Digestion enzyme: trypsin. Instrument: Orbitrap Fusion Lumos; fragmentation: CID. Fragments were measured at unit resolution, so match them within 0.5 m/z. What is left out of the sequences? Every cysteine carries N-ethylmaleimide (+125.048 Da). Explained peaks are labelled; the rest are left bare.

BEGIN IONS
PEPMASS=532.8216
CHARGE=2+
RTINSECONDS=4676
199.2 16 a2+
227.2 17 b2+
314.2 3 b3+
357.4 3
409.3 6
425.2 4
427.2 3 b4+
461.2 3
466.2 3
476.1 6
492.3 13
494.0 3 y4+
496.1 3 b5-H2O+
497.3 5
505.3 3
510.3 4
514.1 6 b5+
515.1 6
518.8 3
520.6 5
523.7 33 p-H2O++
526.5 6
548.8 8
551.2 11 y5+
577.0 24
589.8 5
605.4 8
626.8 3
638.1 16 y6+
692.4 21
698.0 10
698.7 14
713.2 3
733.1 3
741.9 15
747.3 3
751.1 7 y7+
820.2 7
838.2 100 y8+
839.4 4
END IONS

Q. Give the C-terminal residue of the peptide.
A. Lysine (K).

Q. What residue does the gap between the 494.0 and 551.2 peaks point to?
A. The interval measures 57.2 and matches glycine (G), residue mass 57.0.

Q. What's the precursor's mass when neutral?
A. It comes to 1063.629 Da, via (m/z − 1.00728) × 2.

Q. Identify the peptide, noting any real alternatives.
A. LISLSGSIFK
ID confidence: firm

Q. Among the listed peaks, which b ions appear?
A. b2, b3, b4 and b5.